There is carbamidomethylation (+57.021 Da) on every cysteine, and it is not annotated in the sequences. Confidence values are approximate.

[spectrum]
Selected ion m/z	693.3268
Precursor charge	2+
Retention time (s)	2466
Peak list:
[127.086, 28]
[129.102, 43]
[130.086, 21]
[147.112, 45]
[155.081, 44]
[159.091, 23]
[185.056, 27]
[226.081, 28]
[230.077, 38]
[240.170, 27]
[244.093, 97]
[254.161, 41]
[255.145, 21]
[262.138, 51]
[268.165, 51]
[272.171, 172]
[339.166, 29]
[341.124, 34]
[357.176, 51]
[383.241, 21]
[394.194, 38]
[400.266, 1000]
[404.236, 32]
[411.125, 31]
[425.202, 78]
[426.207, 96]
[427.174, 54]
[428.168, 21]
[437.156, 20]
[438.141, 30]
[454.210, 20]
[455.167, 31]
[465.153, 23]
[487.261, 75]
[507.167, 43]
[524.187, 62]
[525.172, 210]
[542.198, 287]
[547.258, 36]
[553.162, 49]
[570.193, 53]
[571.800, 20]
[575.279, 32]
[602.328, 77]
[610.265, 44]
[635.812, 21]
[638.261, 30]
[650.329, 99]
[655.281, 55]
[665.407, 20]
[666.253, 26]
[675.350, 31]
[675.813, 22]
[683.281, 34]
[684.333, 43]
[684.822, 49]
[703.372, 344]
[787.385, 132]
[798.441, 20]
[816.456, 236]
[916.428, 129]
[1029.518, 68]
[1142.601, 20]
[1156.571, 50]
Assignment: DND(-h2o)GWLTSDPRK
Chance of being right: 0.85
Could also be: something else - 0.15
Chemical formula: C59H88N18O21; Theoretical neutral mass: 1384.6371 Da; Error: +1.4 ppm; Explained intensity: 54%; Bond coverage: 7 of 11; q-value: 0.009; Source protein: Fibrinogen beta chain (FGB, P02675); Position in protein: 411-422; Organism: Homo sapiens; Observed mass: 1384.639 Da; Stretches of unproven order: D3-W5, S8-D9, P10-R11
Fragment assignments:
129.102	y1-H2O
130.086	y1-NH3
147.112	y1
159.091	W immonium
230.077	b2
254.161	internal PR
341.124	internal D(-h2o)GW
383.241	y3-NH3
400.266	y3
454.210	internal D(-h2o)GWL
455.167	internal ND(-h2o)GW
542.198	a5
553.162	b5-NH3
570.193	b5
602.328	y5
635.812	y11^2+
655.281	a6
666.253	b6-NH3
683.281	b6
703.372	y6
798.441	y7-H2O
816.456	y7
1156.571	y10

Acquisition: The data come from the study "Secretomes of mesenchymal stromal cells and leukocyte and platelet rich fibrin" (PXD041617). Sample source (organism): Homo sapiens. The sample: material: L-PRF conditioned medium; extract: conditioned medium, 3 kDa ultrafiltration. The sample was digested using trypsin. Acquisition: HCD on LTQ Orbitrap Elite.